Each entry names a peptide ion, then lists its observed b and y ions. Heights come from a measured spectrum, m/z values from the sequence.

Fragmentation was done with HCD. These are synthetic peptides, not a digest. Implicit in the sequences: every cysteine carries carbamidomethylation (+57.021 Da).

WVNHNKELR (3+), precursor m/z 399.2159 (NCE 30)
175.119 (35)[y1] 269.132 (4)[b4(2+)] 273.174 (4)[y4(2+)] 286.155 (5)[b2] 288.203 (100)[y2]
330.195 (6)[y5(2+)] 398.725 (57)[y6(2+)] 417.246 (58)[y3] 455.746 (49)[y7(2+)] 505.281 (52)[y8(2+)]
537.257 (2)[b4] 545.341 (22)[y4] 651.300 (5)[b5] 659.383 (48)[y5] 796.442 (16)[y6]
910.485 (5)[y7]

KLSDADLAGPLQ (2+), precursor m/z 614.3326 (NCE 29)
147.076 (100)[y1] 242.186 (2)[b2] 260.160 (11)[y2] 329.218 (2)[b3] 357.213 (33)[y3]
407.719 (4)[b8(2+)] 414.235 (44)[y4] 436.230 (10)[b9(2+)] 444.245 (3)[b4] 484.756 (14)[b10(2+)]
485.272 (14)[y5] 515.282 (4)[b5] 541.298 (2)[b11(2+)] 598.356 (3)[y6] 630.309 (8)[b6]
713.383 (1)[y7] 743.393 (13)[b7] 814.430 (32)[b8] 871.452 (58)[b9] 968.505 (4)[b10]
1081.589 (44)[b11]

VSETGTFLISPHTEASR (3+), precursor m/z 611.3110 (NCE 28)
175.119 (5)[y1] 187.108 (39)[b2] 262.151 (2)[y2] 316.150 (6)[b3] 333.188 (6)[y3]
350.672 (15)[y6(2+)] 399.199 (25)[y7(2+)] 417.198 (7)[b4] 442.715 (28)[y8(2+)] 462.231 (5)[y4]
499.257 (27)[y9(2+)] 555.799 (27)[y10(2+)] 563.278 (10)[y5] 629.333 (38)[y11(2+)] 679.857 (18)[y12(2+)]
700.337 (9)[y6] 708.367 (49)[y13(2+)] 750.372 (11)[b14(2+)] 758.891 (59)[y14(2+)] 797.390 (65)[y7]
823.413 (42)[y15(2+)] 866.929 (49)[y16(2+)] 884.422 (100)[y8] 997.506 (54)[y9] 1110.590 (21)[y10]
1257.659 (6)[y11]

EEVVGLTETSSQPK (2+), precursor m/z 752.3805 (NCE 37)
147.113 (9)[y1] 244.166 (38)[y2] 259.092 (100)[b2] 358.161 (27)[b3] 372.224 (5)[y3]
439.217 (7)[y8(2+)] 457.229 (2)[b4] 459.256 (9)[y4] 514.251 (2)[b5] 546.288 (10)[y5]
647.336 (16)[y6] 776.378 (12)[y7] 877.426 (28)[y8] 990.510 (7)[y9] 1047.532 (40)[y10]
1146.600 (15)[y11] 1245.668 (2)[y12]

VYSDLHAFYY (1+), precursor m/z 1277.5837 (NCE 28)
263.139 (3)[b2] 345.145 (2)[y2] 465.198 (7)[b4] 563.250 (1)[y4] 578.282 (9)[b5]
700.309 (28)[y5] 715.341 (70)[b6] 786.378 (100)[b7] 813.393 (12)[y6] 928.420 (1)[y7]
933.446 (77)[b8] 1015.452 (6)[y8] 1096.510 (45)[b9] 1178.515 (2)[y9]

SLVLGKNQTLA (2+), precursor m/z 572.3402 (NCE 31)
201.123 (100)[b2] 300.192 (52)[b3] 413.276 (6)[b4] 420.751 (6)[b8(2+)] 470.297 (2)[b5]
598.392 (2)[b6] 674.383 (6)[y6] 712.435 (5)[b7] 731.405 (43)[y7] 840.494 (30)[b8]
844.489 (36)[y8] 943.557 (11)[y9]